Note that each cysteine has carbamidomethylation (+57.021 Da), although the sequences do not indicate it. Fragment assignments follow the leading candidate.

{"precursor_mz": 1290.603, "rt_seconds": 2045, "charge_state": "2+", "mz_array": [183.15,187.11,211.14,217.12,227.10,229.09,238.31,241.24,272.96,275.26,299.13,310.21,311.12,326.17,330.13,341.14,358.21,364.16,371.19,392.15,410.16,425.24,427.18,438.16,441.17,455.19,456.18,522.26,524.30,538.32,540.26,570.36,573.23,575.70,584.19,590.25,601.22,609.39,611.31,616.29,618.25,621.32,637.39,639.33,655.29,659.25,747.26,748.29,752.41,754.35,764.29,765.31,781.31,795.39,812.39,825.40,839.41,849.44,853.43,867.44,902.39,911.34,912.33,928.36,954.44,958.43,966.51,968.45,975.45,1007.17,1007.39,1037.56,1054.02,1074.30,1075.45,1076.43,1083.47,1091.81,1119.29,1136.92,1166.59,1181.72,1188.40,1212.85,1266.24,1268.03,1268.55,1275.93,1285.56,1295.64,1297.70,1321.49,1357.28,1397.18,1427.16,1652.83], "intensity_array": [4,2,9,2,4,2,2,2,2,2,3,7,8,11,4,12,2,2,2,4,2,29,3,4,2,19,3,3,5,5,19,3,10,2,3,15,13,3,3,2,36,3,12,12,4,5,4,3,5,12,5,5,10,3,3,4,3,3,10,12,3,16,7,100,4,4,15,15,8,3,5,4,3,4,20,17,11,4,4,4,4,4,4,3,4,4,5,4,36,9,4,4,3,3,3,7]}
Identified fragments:
mz,ion
311.12,y(2) +YE
928.36,y(7)
1285.56,y(10) +PLF
425.24,b(4)
538.32,b(5) +L
637.39,b(6) +V
752.41,b(7) +D
867.44,b(8) +D
966.51,b(9) +V
1037.56,b(10) +A
1166.59,b(11) +E
1295.64,b(12) +E
1652.83,b(15) +PLF
456.18,y(3)-H2O
911.34,y(7)-NH3
1268.55,y(10)-NH3
849.44,b(8)-H2O
609.39,a(6)
310.21,int. PLV
326.17,int. DPL
330.13,int. VDD
341.14,int. PEN
358.21,int. PLF
392.15,int. NNY
441.17,int. NYY
455.19,int. PENN
540.26,int. PLVDD
618.25,int. PENNY
639.33,int. PLVDDV
781.31,int. PENNYY
Call: IVDPLVDDVAEEPLFPENNYYE [confident, 98%]
Chemical formula: C118H170N24O41; Calculated monoisotopic mass: 2579.1955 Da; Share of listed intensity explained: 56%; Backbone bonds with an ion: 11 of 21; Protein match: Cell division protein FtsZ (ftsZ, B8H080); Protein's organism: Caulobacter vibrioides; Measured neutral mass: 2579.191 Da; Cleavage: one end was not made by the enzyme

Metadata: Source organism: Caulobacter vibrioides NA1000. The sample: strain: NA1000; material: cells; genotype: wild type; time: exponential phase; medium: PYE; extract: SCX fraction, IMAC phosphopeptide enrichment. Proteins were proteolysed with trypsin. The measurements used Q Exactive as the mass spectrometer and HCD for fragmentation.